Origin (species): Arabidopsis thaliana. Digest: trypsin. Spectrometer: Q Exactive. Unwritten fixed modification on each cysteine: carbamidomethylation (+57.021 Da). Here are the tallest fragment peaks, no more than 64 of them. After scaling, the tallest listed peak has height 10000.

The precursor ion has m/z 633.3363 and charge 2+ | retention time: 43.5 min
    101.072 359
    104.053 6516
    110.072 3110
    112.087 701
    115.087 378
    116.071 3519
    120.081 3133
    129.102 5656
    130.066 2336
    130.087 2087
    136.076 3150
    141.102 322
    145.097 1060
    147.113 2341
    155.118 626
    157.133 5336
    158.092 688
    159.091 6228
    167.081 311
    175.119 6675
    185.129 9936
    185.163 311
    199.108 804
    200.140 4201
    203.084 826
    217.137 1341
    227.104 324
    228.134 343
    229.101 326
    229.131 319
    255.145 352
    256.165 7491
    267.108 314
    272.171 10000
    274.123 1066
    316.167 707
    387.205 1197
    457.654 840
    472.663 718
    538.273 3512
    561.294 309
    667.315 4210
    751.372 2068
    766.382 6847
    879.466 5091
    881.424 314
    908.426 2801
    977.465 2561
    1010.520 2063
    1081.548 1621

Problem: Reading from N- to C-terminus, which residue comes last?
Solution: R = arginine.

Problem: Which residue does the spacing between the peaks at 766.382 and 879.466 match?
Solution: A residue mass of 113.084, that of leucine or isoleucine (L/I), matches the observed gap of 113.084.

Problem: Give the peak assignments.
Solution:
175.12  y(1)+ +R
272.17  y(2)+ +P
538.27  y(4)+ +HE
667.32  y(5)+ +E
766.38  y(6)+ +V
879.47  y(7)+ +L
1081.55  y(9)+ +AM
185.13  b(2)+ +LA
256.17  b(3)+ +A
387.21  b(4)+ +M
158.09  y(1)-NH3+
255.15  y(2)-NH3+
157.13  a(2)+
199.11  internal EP-CO
203.08  internal AM
227.10  internal EP
267.11  internal EH
274.12  internal AAM
316.17  internal AML
104.05  M immonium
110.07  H immonium
112.09  R-NH3 immonium

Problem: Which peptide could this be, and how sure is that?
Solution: LAAMLVEHEPR
Estimated confidence: 99%

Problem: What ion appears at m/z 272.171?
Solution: mz=272.171; ion=y(2)+; description=the last 2 residues (PR), charge 1+

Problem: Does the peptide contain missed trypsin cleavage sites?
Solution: The peptide contains none.

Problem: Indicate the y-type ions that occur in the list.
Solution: y1, y2, y4, y5, y6, y7 and y9.